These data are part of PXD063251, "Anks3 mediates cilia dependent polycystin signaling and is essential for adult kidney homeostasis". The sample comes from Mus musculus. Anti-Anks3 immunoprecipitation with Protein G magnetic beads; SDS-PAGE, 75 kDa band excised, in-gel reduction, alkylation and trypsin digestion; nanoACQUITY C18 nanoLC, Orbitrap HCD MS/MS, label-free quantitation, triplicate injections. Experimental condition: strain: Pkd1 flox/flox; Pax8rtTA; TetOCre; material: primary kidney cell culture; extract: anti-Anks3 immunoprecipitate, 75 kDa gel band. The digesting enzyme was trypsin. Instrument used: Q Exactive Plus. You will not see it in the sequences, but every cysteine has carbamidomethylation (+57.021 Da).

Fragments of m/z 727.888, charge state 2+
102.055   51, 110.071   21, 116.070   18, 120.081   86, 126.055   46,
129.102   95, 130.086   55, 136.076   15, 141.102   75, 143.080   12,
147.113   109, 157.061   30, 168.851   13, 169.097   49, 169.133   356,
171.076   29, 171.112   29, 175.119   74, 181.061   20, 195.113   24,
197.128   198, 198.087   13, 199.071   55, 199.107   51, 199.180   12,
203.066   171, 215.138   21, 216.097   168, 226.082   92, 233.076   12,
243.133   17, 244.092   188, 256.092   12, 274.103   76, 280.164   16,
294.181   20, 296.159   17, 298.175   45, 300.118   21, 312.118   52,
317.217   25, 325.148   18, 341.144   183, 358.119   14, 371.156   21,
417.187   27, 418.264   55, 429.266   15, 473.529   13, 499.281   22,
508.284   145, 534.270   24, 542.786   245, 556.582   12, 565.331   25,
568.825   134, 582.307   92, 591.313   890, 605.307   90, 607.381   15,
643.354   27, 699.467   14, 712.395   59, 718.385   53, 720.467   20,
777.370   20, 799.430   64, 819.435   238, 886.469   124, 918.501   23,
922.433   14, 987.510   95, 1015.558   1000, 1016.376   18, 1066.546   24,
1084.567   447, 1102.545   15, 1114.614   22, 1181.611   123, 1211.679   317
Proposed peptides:
- NEPVPVTLAMVER: confident, 99%
Elemental formula: C63H107N17O20S | Calculated monoisotopic mass: 1453.7599 Da | Share of listed intensity explained: 38% | Cleavages seen: 9 of 12 | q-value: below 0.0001 | Protein match: Nucleolar complex protein 2 homolog (Noc2l, Q9WV70)
Matched peaks: 1015.558 -> y9, 1211.679 -> y11, 819.435 -> y7, 244.092 -> b2, 341.144 -> b3, 216.097 -> a2, 508.284 -> y9 2+, 226.082 -> b2-H2O, 605.307 -> y5, 175.119 -> y1, 718.385 -> y6, 102.055 -> Imm-E, 298.175 -> internal-PVT, 534.270 -> y4, 918.501 -> y8, 1114.614 -> y10, 499.281 -> y9-H2O 2+, 294.181 -> internal-PVP, 280.164 -> internal-PVT-H2O, 607.381 -> internal-PVPVTL
Further peaks fit a co-eluting peptide: SDAPPTSSFFTGLK, charge 2, m/z 727.86; its peaks: 147.113 -> y1, 203.066 -> b2, 274.103 -> b3, 317.217 -> y3, 371.156 -> b4, 418.264 -> y4, 565.331 -> y5, 799.430 -> y7, 886.469 -> y8, 987.510 -> y9, 1084.567 -> y10, 1181.611 -> y11